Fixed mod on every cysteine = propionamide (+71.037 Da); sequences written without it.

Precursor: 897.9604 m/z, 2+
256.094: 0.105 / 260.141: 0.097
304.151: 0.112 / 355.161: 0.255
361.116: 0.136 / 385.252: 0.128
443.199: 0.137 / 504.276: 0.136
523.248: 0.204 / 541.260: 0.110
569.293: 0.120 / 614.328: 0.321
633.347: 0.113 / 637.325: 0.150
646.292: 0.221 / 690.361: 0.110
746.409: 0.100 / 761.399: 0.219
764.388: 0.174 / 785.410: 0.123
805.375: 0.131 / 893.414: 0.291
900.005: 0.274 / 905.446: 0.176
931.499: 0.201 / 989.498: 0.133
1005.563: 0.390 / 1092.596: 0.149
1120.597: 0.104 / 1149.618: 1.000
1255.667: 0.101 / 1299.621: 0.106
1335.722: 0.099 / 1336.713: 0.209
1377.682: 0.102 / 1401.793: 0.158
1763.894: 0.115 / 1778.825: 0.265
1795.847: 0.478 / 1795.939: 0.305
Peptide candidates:
  GECVSVGSFINIEEIK, probability 90%
Molecular formula: C78H127N19O27S
Precursor mass error: +10.7 ppm
Taxon: Homo sapiens
Order not shown by the fragments: G1-C3, S5-V6, F9-K16
Assignments:
b3	361.116
b6	646.292
y8	1005.563
y9	1092.596
y10	1149.618
y12	1335.722

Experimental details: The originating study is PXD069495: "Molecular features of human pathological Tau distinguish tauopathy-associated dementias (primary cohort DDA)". The material is from Homo sapiens. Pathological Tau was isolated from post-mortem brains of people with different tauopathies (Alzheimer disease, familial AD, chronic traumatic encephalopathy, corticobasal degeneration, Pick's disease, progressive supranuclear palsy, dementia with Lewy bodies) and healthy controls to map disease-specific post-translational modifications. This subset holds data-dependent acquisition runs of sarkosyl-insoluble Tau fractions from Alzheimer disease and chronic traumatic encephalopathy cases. Sample details: material: cerebral cortex; clinical group: chronic traumatic encephalopathy; extract: sarkosyl-insoluble fraction. The protein sample was treated with trypsin for digestion. Mass spectrometer used: timsTOF Pro.